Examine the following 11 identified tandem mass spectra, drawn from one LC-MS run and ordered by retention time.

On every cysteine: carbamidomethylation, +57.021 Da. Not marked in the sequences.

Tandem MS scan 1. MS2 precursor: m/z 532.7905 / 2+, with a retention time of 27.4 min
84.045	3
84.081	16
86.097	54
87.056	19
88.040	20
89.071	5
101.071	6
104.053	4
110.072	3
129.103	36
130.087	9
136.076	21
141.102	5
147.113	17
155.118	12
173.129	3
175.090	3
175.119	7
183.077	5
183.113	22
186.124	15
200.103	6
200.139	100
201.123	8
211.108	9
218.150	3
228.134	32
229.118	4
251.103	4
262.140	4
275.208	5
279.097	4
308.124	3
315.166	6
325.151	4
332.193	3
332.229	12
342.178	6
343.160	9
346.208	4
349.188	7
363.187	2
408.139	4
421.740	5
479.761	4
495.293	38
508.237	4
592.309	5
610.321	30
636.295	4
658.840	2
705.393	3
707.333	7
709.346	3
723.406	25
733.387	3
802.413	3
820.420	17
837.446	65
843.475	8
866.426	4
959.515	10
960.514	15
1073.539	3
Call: NLNIDYGKK
Confidence: 99%
Lower-ranked matches: none
Modified residues: none; Molecular formula: C47H77N13O15; Cleavages seen: 7 of 8; Order taken from the database: N1-L2
What each peak is:
84.045	3	?
84.081	16	imm K-NH3
86.097	54	imm L/I
87.056	19	a1
88.040	20	imm D
89.071	5	?
101.071	6	?
104.053	4	?
110.072	3	?
129.103	36	y1-H2O
130.087	9	y1-NH3
136.076	21	imm Y
141.102	5	?
147.113	17	y1
155.118	12	?
173.129	3	?
175.090	3	?
175.119	7	?
183.077	5	?
183.113	22	?
186.124	15	int(GK)
200.103	6	?
200.139	100	a2
201.123	8	int(ID-CO)
211.108	9	b2-NH3
218.150	3	?
228.134	32	b2
229.118	4	int(ID)
251.103	4	int(DY-CO)
262.140	4	?
275.208	5	y2
279.097	4	int(DY)
308.124	3	?
315.166	6	?
325.151	4	b3-NH3
332.193	3	?
332.229	12	y3
342.178	6	b3
343.160	9	int(NID)
346.208	4	?
349.188	7	int(YGK)
363.187	2	?
408.139	4	?
421.740	5	?
479.761	4	?
495.293	38	y4
508.237	4	?
592.309	5	y5-H2O
610.321	30	y5
636.295	4	?
658.840	2	?
705.393	3	y6-H2O
707.333	7	?
709.346	3	?
723.406	25	y6
733.387	3	?
802.413	3	?
820.420	17	y7-NH3
837.446	65	y7
843.475	8	?
866.426	4	?
959.515	10	?
960.514	15	?
1073.539	3	?

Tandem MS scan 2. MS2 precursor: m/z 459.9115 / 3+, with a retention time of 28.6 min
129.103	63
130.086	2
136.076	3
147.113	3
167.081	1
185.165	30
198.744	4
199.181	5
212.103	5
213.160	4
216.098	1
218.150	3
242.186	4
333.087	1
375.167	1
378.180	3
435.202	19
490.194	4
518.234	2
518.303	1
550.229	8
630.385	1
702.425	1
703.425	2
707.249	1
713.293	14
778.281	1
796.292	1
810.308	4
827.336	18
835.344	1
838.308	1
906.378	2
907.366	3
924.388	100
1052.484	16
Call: VIIKPNYDGCAK
Confidence: 99%
Lower-ranked matches: none
Modified residues: only the fixed ones; Molecular formula: C61H100N16O18S; Cleavages seen: 10 of 11; Order taken from the database: V1-I2
What each peak is:
129.103	63	y1-H2O
130.086	2	y1-NH3
136.076	3	imm Y
147.113	3	y1
167.081	1	?
185.165	30	a2
198.744	4	?
199.181	5	?
212.103	5	int(PN)
213.160	4	b2
216.098	1	?
218.150	3	y2
242.186	4	int(IK)
333.087	1	int(DGC)
375.167	1	int(PNY)
378.180	3	y3
435.202	19	y4
490.194	4	int(PNYD)
518.234	2	y9-NH3++
518.303	1	?
550.229	8	y5
630.385	1	?
702.425	1	?
703.425	2	?
707.249	1	int(PNYDGC)
713.293	14	y6
778.281	1	?
796.292	1	?
810.308	4	y7-NH3
827.336	18	y7
835.344	1	?
838.308	1	?
906.378	2	y8-H2O
907.366	3	y8-NH3
924.388	100	y8
1052.484	16	y9

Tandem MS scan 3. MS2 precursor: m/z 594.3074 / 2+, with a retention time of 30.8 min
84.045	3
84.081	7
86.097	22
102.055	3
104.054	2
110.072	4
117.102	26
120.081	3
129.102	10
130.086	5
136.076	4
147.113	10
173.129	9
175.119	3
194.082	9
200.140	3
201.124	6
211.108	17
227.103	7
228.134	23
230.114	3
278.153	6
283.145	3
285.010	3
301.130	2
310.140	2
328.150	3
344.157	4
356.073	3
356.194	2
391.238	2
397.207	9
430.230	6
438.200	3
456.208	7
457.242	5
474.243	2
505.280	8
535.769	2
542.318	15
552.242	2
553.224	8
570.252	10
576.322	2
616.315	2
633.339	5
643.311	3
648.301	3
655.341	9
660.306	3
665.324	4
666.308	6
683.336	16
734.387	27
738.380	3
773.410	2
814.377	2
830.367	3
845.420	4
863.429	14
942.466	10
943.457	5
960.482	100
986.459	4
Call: VQPETQNLMK
Confidence: 99%
Lower-ranked matches: none
Modified residues: none; Molecular formula: C50H86N14O17S; Cleavages seen: 8 of 9; Order taken from the database: V1-Q2
What each peak is:
84.045	3	imm E-H2O
84.081	7	imm K-NH3
86.097	22	imm L/I
102.055	3	imm E
104.054	2	imm M
110.072	4	?
117.102	26	?
120.081	3	?
129.102	10	y1-H2O
130.086	5	y1-NH3
136.076	4	?
147.113	10	y1
173.129	9	?
175.119	3	?
194.082	9	?
200.140	3	a2
201.124	6	?
211.108	17	b2-NH3
227.103	7	int(PE)
228.134	23	b2
230.114	3	int(TQ)
278.153	6	y2
283.145	3	?
285.010	3	?
301.130	2	?
310.140	2	int(PET-H2O)
328.150	3	int(PET)
344.157	4	int(TQN)
356.073	3	?
356.194	2	int(QNL)
391.238	2	y3
397.207	9	?
430.230	6	?
438.200	3	?
456.208	7	int(QPET)
457.242	5	int(TQNL)
474.243	2	?
505.280	8	y4
535.769	2	y9-H2O++
542.318	15	?
552.242	2	?
553.224	8	?
570.252	10	int(PETQN)
576.322	2	?
616.315	2	y5-NH3
633.339	5	y5
643.311	3	?
648.301	3	?
655.341	9	a6
660.306	3	?
665.324	4	b6-H2O
666.308	6	b6-NH3
683.336	16	b6
734.387	27	y6
738.380	3	?
773.410	2	?
814.377	2	?
830.367	3	?
845.420	4	y7-H2O
863.429	14	y7
942.466	10	y8-H2O
943.457	5	y8-NH3
960.482	100	y8
986.459	4	?

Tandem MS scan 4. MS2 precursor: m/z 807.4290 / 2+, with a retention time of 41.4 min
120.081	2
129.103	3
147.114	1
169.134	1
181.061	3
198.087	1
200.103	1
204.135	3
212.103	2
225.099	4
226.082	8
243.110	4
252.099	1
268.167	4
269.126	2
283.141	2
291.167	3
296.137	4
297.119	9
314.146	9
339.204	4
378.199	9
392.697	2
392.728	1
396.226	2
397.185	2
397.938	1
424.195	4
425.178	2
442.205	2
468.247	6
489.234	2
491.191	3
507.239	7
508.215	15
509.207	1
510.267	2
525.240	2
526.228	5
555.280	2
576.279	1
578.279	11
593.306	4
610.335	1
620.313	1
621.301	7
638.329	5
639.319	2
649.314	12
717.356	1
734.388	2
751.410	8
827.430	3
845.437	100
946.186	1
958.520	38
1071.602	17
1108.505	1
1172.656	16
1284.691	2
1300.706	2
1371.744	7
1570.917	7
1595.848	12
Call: QNAQTIIPVAAESSGK
Confidence: 99%
Lower-ranked matches: none
Modified residues: none; Molecular formula: C68H116N20O25; Cleavages seen: 13 of 15; Order taken from the database: Q1-N2, P8-V9
What each peak is:
120.081	2	?
129.103	3	y1-H2O
147.114	1	y1
169.134	1	?
181.061	3	?
198.087	1	?
200.103	1	int(AQ)
204.135	3	y2
212.103	2	?
225.099	4	b2-H2O
226.082	8	b2-NH3
243.110	4	b2
252.099	1	?
268.167	4	int(PVA)
269.126	2	?
283.141	2	?
291.167	3	y3
296.137	4	b3-H2O
297.119	9	b3-NH3
314.146	9	b3
339.204	4	int(PVAA)
378.199	9	y4
392.697	2	?
392.728	1	?
396.226	2	?
397.185	2	?
397.938	1	?
424.195	4	b4-H2O
425.178	2	b4-NH3
442.205	2	b4
468.247	6	int(PVAAE)
489.234	2	y5-H2O
491.191	3	?
507.239	7	y5
508.215	15	?
509.207	1	?
510.267	2	?
525.240	2	b5-H2O
526.228	5	b5-NH3
555.280	2	int(PVAAES)
576.279	1	?
578.279	11	y6
593.306	4	?
610.335	1	?
620.313	1	?
621.301	7	?
638.329	5	b6-H2O
639.319	2	b6-NH3
649.314	12	y7
717.356	1	?
734.388	2	y15-H2O++
751.410	8	b7-H2O
827.430	3	y9-H2O
845.437	100	y9
946.186	1	?
958.520	38	y10
1071.602	17	y11
1108.505	1	?
1172.656	16	y12
1284.691	2	?
1300.706	2	y13
1371.744	7	y14
1570.917	7	?
1595.848	12	?

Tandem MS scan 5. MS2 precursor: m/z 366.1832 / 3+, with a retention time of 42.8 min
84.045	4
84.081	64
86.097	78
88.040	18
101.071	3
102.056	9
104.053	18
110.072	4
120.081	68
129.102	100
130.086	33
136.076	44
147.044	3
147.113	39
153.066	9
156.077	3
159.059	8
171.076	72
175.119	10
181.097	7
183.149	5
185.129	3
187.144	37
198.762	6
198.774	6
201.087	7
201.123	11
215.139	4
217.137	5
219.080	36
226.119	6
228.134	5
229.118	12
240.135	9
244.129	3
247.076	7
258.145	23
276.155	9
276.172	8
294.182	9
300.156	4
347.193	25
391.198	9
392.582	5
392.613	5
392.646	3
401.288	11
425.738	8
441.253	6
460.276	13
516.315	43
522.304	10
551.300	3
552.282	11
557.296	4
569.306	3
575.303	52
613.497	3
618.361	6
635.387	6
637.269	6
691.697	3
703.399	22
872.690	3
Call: DMFKDLAEK
Confidence: 99%
Lower-ranked matches: none
Modified residues: none; Molecular formula: C48H77N11O16S; Cleavages seen: 7 of 8; Order taken from the database: D1-M2
What each peak is:
84.045	4	imm E-H2O
84.081	64	imm K-NH3
86.097	78	imm L/I
88.040	18	a1
101.071	3	?
102.056	9	imm E
104.053	18	imm M
110.072	4	?
120.081	68	imm F
129.102	100	y1-H2O
130.086	33	y1-NH3
136.076	44	?
147.044	3	?
147.113	39	y1
153.066	9	?
156.077	3	?
159.059	8	?
171.076	72	?
175.119	10	?
181.097	7	?
183.149	5	?
185.129	3	int(LA)
187.144	37	?
198.762	6	?
198.774	6	?
201.087	7	int(AE)
201.123	11	int(DL-CO)
215.139	4	?
217.137	5	?
219.080	36	a2
226.119	6	?
228.134	5	?
229.118	12	int(DL)
240.135	9	?
244.129	3	int(KD)
247.076	7	b2
258.145	23	y2-H2O
276.155	9	y2
276.172	8	int(FK)
294.182	9	?
300.156	4	int(DLA)
347.193	25	y3
391.198	9	int(FKD)
392.582	5	?
392.613	5	?
392.646	3	?
401.288	11	?
425.738	8	y7++
441.253	6	?
460.276	13	y4
516.315	43	?
522.304	10	?
551.300	3	?
552.282	11	?
557.296	4	y5-H2O
569.306	3	?
575.303	52	y5
613.497	3	?
618.361	6	?
635.387	6	?
637.269	6	b5
691.697	3	?
703.399	22	y6
872.690	3	?

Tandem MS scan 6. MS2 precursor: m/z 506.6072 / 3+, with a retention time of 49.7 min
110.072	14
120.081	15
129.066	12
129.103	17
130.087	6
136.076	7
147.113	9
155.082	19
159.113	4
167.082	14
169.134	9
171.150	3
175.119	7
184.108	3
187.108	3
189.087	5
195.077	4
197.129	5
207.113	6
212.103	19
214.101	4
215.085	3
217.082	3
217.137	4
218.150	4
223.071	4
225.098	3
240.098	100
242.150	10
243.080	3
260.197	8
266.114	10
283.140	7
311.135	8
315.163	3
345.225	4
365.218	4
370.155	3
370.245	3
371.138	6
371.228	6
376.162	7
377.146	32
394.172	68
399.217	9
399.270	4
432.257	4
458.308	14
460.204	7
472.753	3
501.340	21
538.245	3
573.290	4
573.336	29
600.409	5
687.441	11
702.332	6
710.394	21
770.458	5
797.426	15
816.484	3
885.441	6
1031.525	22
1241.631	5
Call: SEKDLEESVLQLK
Confidence: 90%
Lower-ranked matches: none
Modified residues: none; Molecular formula: C65H112N16O25; Cleavages seen: 9 of 12; Order taken from the database: S1-E2, K3-D4, L10-Q11
What each peak is:
110.072	14	?
120.081	15	?
129.066	12	?
129.103	17	y1-H2O
130.087	6	y1-NH3
136.076	7	?
147.113	9	y1
155.082	19	?
159.113	4	?
167.082	14	?
169.134	9	?
171.150	3	?
175.119	7	?
184.108	3	?
187.108	3	?
189.087	5	a2
195.077	4	?
197.129	5	?
207.113	6	?
212.103	19	?
214.101	4	?
215.085	3	?
217.082	3	b2
217.137	4	?
218.150	4	?
223.071	4	?
225.098	3	?
240.098	100	?
242.150	10	?
243.080	3	?
260.197	8	y2
266.114	10	?
283.140	7	?
311.135	8	?
315.163	3	?
345.225	4	?
365.218	4	?
370.155	3	?
370.245	3	y3-H2O
371.138	6	?
371.228	6	y3-NH3
376.162	7	?
377.146	32	?
394.172	68	?
399.217	9	?
399.270	4	?
432.257	4	?
458.308	14	?
460.204	7	b4
472.753	3	?
501.340	21	y4
538.245	3	?
573.290	4	b5
573.336	29	?
600.409	5	y5
687.441	11	y6
702.332	6	b6
710.394	21	?
770.458	5	?
797.426	15	?
816.484	3	y7
885.441	6	?
1031.525	22	?
1241.631	5	?
Probably mixed in: QMQVSFSHDLLGR, charge 3, m/z 506.59; its peaks: 175.119 y1 | 345.225 y3 | 458.308 y4 | 573.336 y5 | 710.394 y6 | 797.426 y7 | 1031.525 y9

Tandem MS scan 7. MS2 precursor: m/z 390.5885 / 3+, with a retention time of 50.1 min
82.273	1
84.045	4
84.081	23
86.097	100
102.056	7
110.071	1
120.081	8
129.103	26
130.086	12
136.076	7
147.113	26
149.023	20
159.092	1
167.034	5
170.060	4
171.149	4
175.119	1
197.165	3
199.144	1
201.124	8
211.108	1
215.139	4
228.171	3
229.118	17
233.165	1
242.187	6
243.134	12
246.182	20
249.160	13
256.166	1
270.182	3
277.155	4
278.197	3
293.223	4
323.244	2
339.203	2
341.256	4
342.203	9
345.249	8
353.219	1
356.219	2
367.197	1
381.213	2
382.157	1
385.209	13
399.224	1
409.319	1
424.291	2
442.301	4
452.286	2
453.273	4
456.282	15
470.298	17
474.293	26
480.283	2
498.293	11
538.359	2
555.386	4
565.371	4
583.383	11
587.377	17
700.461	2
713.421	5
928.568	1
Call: LKVEILEVVK
Confidence: 99%
Lower-ranked matches: none
Modified residues: none; Molecular formula: C55H100N12O15; Cleavages seen: 8 of 9; Order taken from the database: L1-K2
What each peak is:
82.273	1	?
84.045	4	imm E-H2O
84.081	23	imm K-NH3
86.097	100	imm L/I
102.056	7	imm E
110.071	1	?
120.081	8	?
129.103	26	y1-H2O
130.086	12	y1-NH3
136.076	7	?
147.113	26	y1
149.023	20	?
159.092	1	?
167.034	5	?
170.060	4	?
171.149	4	int(VV-CO)
175.119	1	?
197.165	3	?
199.144	1	int(VV)
201.124	8	int(VE-CO)
211.108	1	int(VE-H2O)
215.139	4	int(EI-CO)
228.171	3	y2-H2O
229.118	17	int(VE)
233.165	1	?
242.187	6	b2
243.134	12	int(EI)
246.182	20	y2
249.160	13	?
256.166	1	?
270.182	3	?
277.155	4	?
278.197	3	?
293.223	4	?
323.244	2	b3-H2O
339.203	2	?
341.256	4	b3
342.203	9	int(VEI)
345.249	8	y3
353.219	1	?
356.219	2	int(EIL)
367.197	1	?
381.213	2	?
382.157	1	?
385.209	13	?
399.224	1	?
409.319	1	?
424.291	2	?
442.301	4	a4
452.286	2	b4-H2O
453.273	4	b4-NH3
456.282	15	y4-H2O
470.298	17	b4
474.293	26	y4
480.283	2	?
498.293	11	?
538.359	2	?
555.386	4	a5
565.371	4	b5-H2O
583.383	11	b5
587.377	17	y5
700.461	2	y6
713.421	5	?
928.568	1	y8

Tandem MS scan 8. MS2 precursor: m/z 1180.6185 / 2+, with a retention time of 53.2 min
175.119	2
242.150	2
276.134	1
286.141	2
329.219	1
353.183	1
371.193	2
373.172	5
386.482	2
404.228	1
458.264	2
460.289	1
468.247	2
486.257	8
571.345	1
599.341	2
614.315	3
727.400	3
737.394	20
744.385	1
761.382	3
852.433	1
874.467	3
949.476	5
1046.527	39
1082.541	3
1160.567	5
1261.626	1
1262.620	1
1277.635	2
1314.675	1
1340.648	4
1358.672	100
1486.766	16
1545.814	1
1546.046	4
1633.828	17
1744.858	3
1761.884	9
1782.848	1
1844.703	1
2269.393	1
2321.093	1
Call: ISGVEIQFKPTNPPDYNATLR
Confidence: 99%
Lower-ranked matches: none
Modified residues: none; Molecular formula: C106H166N28O33; Cleavages seen: 12 of 20; Order taken from the database: I1-E5, P14-D15, Y16-N17, A18-L20
What each peak is:
175.119	2	y1
242.150	2	int(IQ)
276.134	1	int(QF)
286.141	2	int(GVE)
329.219	1	?
353.183	1	int(EIQ-H2O)
371.193	2	int(EIQ)
373.172	5	int(SGVE)
386.482	2	?
404.228	1	int(QFK)
458.264	2	a5
460.289	1	y4
468.247	2	b5-H2O
486.257	8	b5
571.345	1	a6
599.341	2	b6
614.315	3	?
727.400	3	b7
737.394	20	y6
744.385	1	?
761.382	3	?
852.433	1	?
874.467	3	b8
949.476	5	y8
1046.527	39	y9
1082.541	3	?
1160.567	5	y10
1261.626	1	y11
1262.620	1	y11 13C
1277.635	2	?
1314.675	1	?
1340.648	4	?
1358.672	100	y12
1486.766	16	y13
1545.814	1	?
1546.046	4	?
1633.828	17	y14
1744.858	3	y15-NH3
1761.884	9	y15
1782.848	1	?
1844.703	1	?
2269.393	1	?
2321.093	1	?

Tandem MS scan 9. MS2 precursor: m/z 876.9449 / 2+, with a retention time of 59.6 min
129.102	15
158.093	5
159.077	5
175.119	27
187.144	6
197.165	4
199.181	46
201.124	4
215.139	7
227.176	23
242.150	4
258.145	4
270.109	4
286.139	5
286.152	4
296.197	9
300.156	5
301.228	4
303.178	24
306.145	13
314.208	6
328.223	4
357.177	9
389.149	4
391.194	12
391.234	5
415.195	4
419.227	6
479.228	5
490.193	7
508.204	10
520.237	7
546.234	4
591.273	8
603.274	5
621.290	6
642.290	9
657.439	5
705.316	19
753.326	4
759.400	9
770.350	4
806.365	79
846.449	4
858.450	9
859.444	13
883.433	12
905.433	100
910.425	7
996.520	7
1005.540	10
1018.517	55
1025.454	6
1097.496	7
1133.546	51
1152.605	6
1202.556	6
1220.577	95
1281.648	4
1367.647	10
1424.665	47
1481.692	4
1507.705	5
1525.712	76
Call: IITGFSDIVTNAESER picked at isotope +1
Confidence: 90%
Lower-ranked matches: none
Modified residues: none; Molecular formula: C75H122N20O28; Cleavages seen: 13 of 15; Order taken from the database: S14-E15
What each peak is:
129.102	15	?
158.093	5	y1-NH3
159.077	5	int(TG)
175.119	27	y1
187.144	6	int(IT-CO)
197.165	4	?
199.181	46	a2
201.124	4	int(VT)
215.139	7	int(IT)
227.176	23	b2
242.150	4	?
258.145	4	?
270.109	4	?
286.139	5	?
286.152	4	y2-H2O
296.197	9	int(IVT-H2O)
300.156	5	?
301.228	4	?
303.178	24	?
306.145	13	int(TGF)
314.208	6	int(IVT)
328.223	4	b3
357.177	9	?
389.149	4	?
391.194	12	y3
391.234	5	?
415.195	4	?
419.227	6	int(ITGF)
479.228	5	?
490.193	7	?
508.204	10	?
520.237	7	y4
546.234	4	?
591.273	8	y5
603.274	5	?
621.290	6	?
642.290	9	?
657.439	5	?
705.316	19	y6
753.326	4	?
759.400	9	?
770.350	4	?
806.365	79	y7
846.449	4	?
858.450	9	?
859.444	13	?
883.433	12	?
905.433	100	y8
910.425	7	?
996.520	7	?
1005.540	10	?
1018.517	55	y9
1025.454	6	?
1097.496	7	?
1133.546	51	y10
1152.605	6	?
1202.556	6	y11-H2O
1220.577	95	y11
1281.648	4	?
1367.647	10	y12
1424.665	47	y13
1481.692	4	?
1507.705	5	y14-H2O
1525.712	76	y14
Probably mixed in: KIIADIYDKDAADSIIIQYGGSMK, charge 3, m/z 876.79; its peaks: 479.228 y5 | 642.290 y6 | 770.350 y7 | 883.433 y8 | 996.520 y9

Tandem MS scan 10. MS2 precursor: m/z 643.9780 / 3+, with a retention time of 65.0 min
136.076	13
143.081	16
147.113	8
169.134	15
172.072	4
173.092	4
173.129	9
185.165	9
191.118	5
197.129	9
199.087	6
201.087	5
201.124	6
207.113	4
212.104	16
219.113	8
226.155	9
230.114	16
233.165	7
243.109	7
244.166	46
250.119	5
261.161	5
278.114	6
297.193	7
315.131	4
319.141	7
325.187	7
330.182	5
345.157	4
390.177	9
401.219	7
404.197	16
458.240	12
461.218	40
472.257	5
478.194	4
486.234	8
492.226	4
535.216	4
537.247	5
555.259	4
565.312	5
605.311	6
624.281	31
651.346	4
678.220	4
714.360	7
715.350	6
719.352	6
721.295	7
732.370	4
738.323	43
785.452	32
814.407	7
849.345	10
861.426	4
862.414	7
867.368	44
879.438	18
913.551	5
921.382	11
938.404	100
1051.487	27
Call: AASLFAGNFLAENYGCPK
Confidence: 99%
Lower-ranked matches: none
Modified residues: only the fixed ones; Molecular formula: C87H128N22O26S; Cleavages seen: 12 of 17; Order taken from the database: L4-N8
What each peak is:
136.076	13	imm Y
143.081	16	b2
147.113	8	y1
169.134	15	?
172.072	4	int(GN)
173.092	4	int(AE-CO)
173.129	9	int(SL-CO)
185.165	9	?
191.118	5	int(FA-CO)
197.129	9	?
199.087	6	?
201.087	5	int(AE)
201.124	6	int(SL)
207.113	4	?
212.104	16	b3-H2O
219.113	8	int(FA)
226.155	9	y2-H2O
230.114	16	b3
233.165	7	int(LF-CO)
243.109	7	int(AGN)
244.166	46	y2
250.119	5	int(NY-CO)
261.161	5	int(LF)
278.114	6	int(NY)
297.193	7	?
315.131	4	int(AEN)
319.141	7	int(GNF)
325.187	7	b4-H2O
330.182	5	?
345.157	4	?
390.177	9	int(FAGN)
401.219	7	?
404.197	16	y3
458.240	12	?
461.218	40	y4
472.257	5	b5-H2O
478.194	4	int(AENY)
486.234	8	?
492.226	4	?
535.216	4	?
537.247	5	?
555.259	4	?
565.312	5	?
605.311	6	?
624.281	31	y5
651.346	4	?
678.220	4	?
714.360	7	b8-H2O
715.350	6	?
719.352	6	?
721.295	7	y6-NH3
732.370	4	b8
738.323	43	y6
785.452	32	?
814.407	7	?
849.345	10	?
861.426	4	b9-H2O
862.414	7	b9-NH3
867.368	44	y7
879.438	18	b9
913.551	5	?
921.382	11	y8-NH3
938.404	100	y8
1051.487	27	y9

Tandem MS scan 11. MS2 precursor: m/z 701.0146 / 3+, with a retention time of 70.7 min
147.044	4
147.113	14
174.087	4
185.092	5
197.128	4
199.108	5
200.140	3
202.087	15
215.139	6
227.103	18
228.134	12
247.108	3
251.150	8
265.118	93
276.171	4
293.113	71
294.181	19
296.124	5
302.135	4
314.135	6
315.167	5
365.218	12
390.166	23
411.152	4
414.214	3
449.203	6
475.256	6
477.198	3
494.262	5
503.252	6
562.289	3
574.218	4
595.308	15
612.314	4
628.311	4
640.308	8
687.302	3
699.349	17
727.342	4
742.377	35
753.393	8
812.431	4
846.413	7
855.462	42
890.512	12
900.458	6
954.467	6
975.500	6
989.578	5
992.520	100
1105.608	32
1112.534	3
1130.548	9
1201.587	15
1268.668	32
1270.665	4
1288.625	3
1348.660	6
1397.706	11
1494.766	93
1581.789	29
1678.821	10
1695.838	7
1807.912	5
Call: YEINSPEYIHLFTEAFK
Confidence: 99%
Lower-ranked matches: none
Modified residues: none; Molecular formula: C100H141N21O29; Cleavages seen: 15 of 16; Order taken from the database: Y1-E2
What each peak is:
147.044	4	?
147.113	14	y1
174.087	4	?
185.092	5	int(SP)
197.128	4	?
199.108	5	int(PE-CO)
200.140	3	int(IN-CO)
202.087	15	?
215.139	6	?
227.103	18	int(PE)
228.134	12	int(IN)
247.108	3	?
251.150	8	int(IH)
265.118	93	a2
276.171	4	y2-H2O
293.113	71	b2
294.181	19	y2
296.124	5	int(SPE-H2O)
302.135	4	int(TEA)
314.135	6	int(SPE)
315.167	5	int(INS)
365.218	12	y3
390.166	23	int(PEY)
411.152	4	?
414.214	3	int(YIH)
449.203	6	int(FTEA)
475.256	6	?
477.198	3	int(SPEY)
494.262	5	y4
503.252	6	int(PEYI)
562.289	3	?
574.218	4	?
595.308	15	y5
612.314	4	?
628.311	4	?
640.308	8	int(PEYIH)
687.302	3	b6-NH3
699.349	17	?
727.342	4	?
742.377	35	y6
753.393	8	int(PEYIHL)
812.431	4	?
846.413	7	?
855.462	42	y7
890.512	12	?
900.458	6	?
954.467	6	?
975.500	6	y8-NH3
989.578	5	?
992.520	100	y8
1105.608	32	y9
1112.534	3	?
1130.548	9	?
1201.587	15	?
1268.668	32	y10
1270.665	4	?
1288.625	3	?
1348.660	6	?
1397.706	11	y11
1494.766	93	y12
1581.789	29	y13
1678.821	10	y14-NH3
1695.838	7	y14
1807.912	5	?

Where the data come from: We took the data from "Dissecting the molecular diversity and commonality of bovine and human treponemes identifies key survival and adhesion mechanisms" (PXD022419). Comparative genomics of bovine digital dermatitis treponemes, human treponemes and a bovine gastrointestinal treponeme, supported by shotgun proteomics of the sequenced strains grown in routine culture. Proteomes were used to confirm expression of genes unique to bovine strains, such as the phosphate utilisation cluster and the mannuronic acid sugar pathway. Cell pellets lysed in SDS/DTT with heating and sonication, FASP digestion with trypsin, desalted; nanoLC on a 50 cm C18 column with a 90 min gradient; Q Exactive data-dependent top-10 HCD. Experimental condition: organism: Treponema phagedenis; material: cell pellet. Peptides were produced with trypsin as the protease. Recorded on Q Exactive.